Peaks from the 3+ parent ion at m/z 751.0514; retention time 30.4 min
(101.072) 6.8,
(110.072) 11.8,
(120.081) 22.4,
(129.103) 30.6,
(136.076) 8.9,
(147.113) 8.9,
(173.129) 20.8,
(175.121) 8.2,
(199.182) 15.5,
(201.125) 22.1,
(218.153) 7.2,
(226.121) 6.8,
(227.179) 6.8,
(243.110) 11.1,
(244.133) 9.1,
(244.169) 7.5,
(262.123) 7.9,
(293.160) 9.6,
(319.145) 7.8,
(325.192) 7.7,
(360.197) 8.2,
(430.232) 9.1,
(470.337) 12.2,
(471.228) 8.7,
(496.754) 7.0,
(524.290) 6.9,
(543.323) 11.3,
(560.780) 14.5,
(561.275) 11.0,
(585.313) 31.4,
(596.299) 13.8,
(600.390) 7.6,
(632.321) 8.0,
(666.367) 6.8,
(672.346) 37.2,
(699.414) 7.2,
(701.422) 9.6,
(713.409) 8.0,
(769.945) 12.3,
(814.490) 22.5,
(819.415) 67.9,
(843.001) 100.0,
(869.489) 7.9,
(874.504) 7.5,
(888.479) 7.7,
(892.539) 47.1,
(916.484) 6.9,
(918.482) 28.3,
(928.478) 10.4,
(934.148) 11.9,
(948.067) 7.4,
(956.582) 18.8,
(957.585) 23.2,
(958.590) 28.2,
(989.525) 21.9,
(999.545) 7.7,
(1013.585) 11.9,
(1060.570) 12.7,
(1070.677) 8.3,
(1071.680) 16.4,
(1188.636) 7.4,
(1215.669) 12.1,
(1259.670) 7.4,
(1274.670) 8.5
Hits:
  FNGVSYPVQAGAAAVFSPQGQR (very strong)
Mods: none
Formula: C101H151N29O30
Calculated monoisotopic mass: 2250.1182 Da
Cleavages seen: 12 of 21
Taxon: Acididesulfobacillus acetoxydans
Precursor neutral mass: 2250.132 Da
Order not fixed by the main ion series: F1-N2, V4-Q9, G11-A12, P18-Q19, G20-Q21
Fragment ions: y1 (175.121), y3 (360.197), y5 (585.313), y5++ (293.160), y6 (672.346), y7 (819.415), y8 (918.482), y9 (989.525), y10 (1060.570), y12 (1188.636), y13 (1259.670), b2 (262.123), b3 (319.145), y4-NH3 (471.228), GVS-H2O internal (226.121), GVS internal (244.133), PVQ internal (325.192), PVQAGA internal (524.290), imm Q (101.072), imm F (120.081), imm Y (136.076)

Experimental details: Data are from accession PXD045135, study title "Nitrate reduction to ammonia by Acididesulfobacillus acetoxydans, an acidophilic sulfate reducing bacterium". This sample is of Acididesulfobacillus acetoxydans origin. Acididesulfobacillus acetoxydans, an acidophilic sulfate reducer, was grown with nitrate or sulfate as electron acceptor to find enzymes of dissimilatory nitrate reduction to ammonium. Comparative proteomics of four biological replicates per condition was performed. Cleaved with trypsin. Spectra were recorded on Orbitrap Exploris 480 using HCD fragmentation.